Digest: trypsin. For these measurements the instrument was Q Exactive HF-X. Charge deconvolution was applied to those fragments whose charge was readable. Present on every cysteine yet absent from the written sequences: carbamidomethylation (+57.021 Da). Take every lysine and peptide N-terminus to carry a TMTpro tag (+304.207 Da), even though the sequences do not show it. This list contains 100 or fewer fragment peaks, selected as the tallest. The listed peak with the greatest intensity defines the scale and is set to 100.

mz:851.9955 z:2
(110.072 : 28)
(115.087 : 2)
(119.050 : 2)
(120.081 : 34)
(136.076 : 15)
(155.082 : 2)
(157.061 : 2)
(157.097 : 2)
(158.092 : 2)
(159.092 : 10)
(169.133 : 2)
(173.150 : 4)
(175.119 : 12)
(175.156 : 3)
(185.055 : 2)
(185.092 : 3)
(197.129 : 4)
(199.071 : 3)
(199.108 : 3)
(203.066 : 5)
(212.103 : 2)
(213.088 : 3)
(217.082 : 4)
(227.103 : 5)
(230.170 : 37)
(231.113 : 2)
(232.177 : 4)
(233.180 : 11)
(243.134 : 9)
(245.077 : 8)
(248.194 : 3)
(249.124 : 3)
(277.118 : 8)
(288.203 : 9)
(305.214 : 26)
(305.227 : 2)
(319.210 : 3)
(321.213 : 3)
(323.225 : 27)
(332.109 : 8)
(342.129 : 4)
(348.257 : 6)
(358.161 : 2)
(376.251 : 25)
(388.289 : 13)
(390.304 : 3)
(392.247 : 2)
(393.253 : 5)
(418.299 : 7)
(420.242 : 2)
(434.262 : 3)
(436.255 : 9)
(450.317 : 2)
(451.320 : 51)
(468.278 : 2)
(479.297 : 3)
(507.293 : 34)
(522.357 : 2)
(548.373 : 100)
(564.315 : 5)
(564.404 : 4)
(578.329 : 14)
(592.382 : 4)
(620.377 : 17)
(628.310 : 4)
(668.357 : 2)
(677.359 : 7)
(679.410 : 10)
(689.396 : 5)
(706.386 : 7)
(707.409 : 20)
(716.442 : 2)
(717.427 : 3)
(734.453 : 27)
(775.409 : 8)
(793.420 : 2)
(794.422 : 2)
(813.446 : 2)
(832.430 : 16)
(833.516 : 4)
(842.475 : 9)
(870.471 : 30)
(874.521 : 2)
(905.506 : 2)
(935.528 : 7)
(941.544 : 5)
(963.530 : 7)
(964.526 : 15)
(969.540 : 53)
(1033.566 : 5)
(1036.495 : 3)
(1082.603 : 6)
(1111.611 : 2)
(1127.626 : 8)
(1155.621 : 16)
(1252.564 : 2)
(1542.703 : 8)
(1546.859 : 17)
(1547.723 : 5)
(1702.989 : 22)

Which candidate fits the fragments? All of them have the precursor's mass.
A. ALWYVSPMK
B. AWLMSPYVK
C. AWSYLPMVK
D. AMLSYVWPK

The peptide is AMLSYVWPK (D).

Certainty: 99%
Marked peaks: 548.373 [y2], 969.540 [b6], 451.320 [y1], 507.293 [b2], 870.471 [b5], 734.453 [y3], 305.214 [intact tag], 376.251 [b1], 1702.989 [p], 707.409 [b4], 620.377 [b3], 1155.621 [b7], 136.076 [imm(Y)], 159.092 [imm(W)], 679.410 [a4], 842.475 [a5], 1127.626 [a7], 348.257 [a1], 941.544 [a6], 689.396 [b4-H2O], 833.516 [y4], 592.382 [a3], 479.297 [a2], 717.427 [y3-NH3], 716.442 [y3-H2O]